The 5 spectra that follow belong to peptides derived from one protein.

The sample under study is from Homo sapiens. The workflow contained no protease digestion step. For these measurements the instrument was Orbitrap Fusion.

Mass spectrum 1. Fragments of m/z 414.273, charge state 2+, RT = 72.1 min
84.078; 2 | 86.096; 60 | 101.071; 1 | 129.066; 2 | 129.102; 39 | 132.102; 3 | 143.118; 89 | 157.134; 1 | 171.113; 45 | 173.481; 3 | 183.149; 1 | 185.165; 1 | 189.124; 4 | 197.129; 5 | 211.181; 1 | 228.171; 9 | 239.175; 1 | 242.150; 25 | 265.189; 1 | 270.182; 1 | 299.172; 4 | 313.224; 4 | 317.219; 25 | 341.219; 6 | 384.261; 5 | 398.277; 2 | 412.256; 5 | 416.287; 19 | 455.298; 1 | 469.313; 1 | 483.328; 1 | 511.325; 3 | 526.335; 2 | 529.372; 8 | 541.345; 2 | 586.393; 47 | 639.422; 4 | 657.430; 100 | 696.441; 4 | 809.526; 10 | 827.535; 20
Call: GLAGLVKGL (confidence 99%)
Peak assignments: y1 at 132.10, y2 at 189.12, y3 at 317.22, y4 at 416.29, y5 at 529.37, y5++ at 265.19, y6 at 586.39, y7 at 657.43, b2 at 171.11, b3 at 242.15, b4 at 299.17, b5 at 412.26, b6 at 511.33, b7 at 639.42, b8 at 696.44, y4-H2O at 398.28, a2 at 143.12, a5 at 384.26, a6 at 483.33, prec at 827.54, int. AG-CO at 101.07, int. AG at 129.07, int. VK at 228.17, int. GLV at 270.18, int. AGLV at 341.22, L/I immonium at 86.10

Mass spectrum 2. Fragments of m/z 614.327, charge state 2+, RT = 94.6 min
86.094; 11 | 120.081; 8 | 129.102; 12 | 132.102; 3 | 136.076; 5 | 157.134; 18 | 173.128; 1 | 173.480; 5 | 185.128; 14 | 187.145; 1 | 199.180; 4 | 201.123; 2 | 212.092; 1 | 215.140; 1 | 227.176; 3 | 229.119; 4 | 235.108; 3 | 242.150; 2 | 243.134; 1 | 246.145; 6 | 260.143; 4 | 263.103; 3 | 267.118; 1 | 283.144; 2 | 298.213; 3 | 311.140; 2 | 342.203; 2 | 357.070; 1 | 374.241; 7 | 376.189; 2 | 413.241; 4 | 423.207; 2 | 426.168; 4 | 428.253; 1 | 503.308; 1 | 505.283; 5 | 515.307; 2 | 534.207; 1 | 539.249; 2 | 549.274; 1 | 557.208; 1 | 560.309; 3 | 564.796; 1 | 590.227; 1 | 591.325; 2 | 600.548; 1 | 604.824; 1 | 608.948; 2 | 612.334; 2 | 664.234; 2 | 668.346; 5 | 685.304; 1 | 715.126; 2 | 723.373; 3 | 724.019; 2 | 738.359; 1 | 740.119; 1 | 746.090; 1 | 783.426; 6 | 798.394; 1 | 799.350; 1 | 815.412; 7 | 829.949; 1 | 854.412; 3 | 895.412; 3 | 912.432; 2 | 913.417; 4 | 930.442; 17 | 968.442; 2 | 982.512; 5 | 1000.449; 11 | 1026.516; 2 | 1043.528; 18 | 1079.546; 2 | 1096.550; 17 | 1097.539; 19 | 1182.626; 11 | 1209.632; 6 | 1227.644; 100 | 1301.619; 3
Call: ALLDFYMKNI (confidence 99%)
Peak assignments: y1 at 132.10, y2 at 246.15, y3 at 374.24, y4 at 505.28, y5 at 668.35, y6 at 815.41, y7 at 930.44, y8 at 1043.53, b2 at 185.13, b3 at 298.21, b4 at 413.24, b5 at 560.31, b6 at 723.37, b7 at 854.41, b8 at 982.51, b9 at 1096.55, y2-NH3 at 229.12, y6-NH3 at 798.39, y7-H2O at 912.43, y7-NH3 at 913.42, a2 at 157.13, prec at 1227.64, int. LL-CO at 199.18, int. LL at 227.18, int. DF-CO at 235.11, int. MK at 260.14, int. DF at 263.10, int. FY-CO at 283.14, int. FY at 311.14, int. LLD at 342.20, int. LDF at 376.19, int. YMK at 423.21, int. DFY at 426.17, int. LDFY at 539.25, int. DFYM at 557.21, F immonium at 120.08, Y immonium at 136.08

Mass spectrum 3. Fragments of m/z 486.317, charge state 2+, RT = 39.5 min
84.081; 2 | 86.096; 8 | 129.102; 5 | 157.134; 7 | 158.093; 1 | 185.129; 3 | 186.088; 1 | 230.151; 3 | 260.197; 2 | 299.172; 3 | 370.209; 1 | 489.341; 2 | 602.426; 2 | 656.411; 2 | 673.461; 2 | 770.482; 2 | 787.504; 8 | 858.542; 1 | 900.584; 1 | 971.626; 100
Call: ALNAITKKL (confidence 99%)
Peak assignments: y2 at 260.20, y4 at 489.34, y5 at 602.43, y6 at 673.46, y7 at 787.50, y8 at 900.58, b2 at 185.13, b3 at 299.17, b4 at 370.21, y7-NH3 at 770.48, a2 at 157.13, prec at 971.63, K-NH3 immonium at 84.08, L/I immonium at 86.10

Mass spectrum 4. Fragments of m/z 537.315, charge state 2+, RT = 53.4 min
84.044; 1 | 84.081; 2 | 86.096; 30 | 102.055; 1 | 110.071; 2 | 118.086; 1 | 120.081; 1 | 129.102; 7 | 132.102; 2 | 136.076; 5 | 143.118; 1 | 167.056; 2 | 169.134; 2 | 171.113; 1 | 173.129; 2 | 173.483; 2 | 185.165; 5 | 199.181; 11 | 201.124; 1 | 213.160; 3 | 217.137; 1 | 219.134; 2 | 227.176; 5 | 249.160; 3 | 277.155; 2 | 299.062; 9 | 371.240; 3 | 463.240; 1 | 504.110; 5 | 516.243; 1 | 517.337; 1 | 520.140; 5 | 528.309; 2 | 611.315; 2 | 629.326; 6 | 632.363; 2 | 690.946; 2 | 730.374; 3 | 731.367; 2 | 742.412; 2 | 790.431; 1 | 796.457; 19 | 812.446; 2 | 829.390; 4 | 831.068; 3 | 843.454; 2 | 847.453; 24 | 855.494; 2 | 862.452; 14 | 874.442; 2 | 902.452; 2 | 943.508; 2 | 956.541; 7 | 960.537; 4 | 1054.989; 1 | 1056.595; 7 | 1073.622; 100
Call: ILGGSEGKLTV (confidence 99%)
Peak assignments: y1 at 118.09, y2 at 219.13, y5 at 517.34, y8 at 790.43, y9 at 847.45, y10 at 960.54, b2 at 227.18, b8 at 742.41, b9 at 855.49, b10 at 956.54, y2-H2O at 201.12, y10-NH3 at 943.51, a2 at 199.18, prec-H2O++ at 528.31, prec at 1073.62, E-H2O immonium at 84.04, K-NH3 immonium at 84.08, L/I immonium at 86.10, E immonium at 102.06

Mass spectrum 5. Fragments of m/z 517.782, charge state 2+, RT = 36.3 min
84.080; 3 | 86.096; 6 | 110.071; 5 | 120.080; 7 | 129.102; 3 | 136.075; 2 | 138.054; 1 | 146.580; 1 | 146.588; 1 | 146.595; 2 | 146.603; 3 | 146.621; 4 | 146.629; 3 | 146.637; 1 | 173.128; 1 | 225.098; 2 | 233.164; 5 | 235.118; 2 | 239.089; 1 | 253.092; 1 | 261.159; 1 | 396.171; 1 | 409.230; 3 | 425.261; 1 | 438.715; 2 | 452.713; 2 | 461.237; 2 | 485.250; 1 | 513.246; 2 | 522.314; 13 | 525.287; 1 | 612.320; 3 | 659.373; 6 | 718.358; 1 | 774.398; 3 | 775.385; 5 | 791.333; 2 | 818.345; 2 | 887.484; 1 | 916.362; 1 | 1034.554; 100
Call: FLDHPHRL (confidence 99%)
Peak assignments: y3 at 425.26, y4 at 522.31, y5 at 659.37, y6 at 774.40, y7 at 887.48, b2 at 261.16, b4 at 513.25, a2 at 233.16, a4 at 485.25, prec at 1034.55, L/I immonium at 86.10, H immonium at 110.07, F immonium at 120.08

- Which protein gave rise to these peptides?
  Stalled ribosome sensor GCN1 (GCN1, Q92616).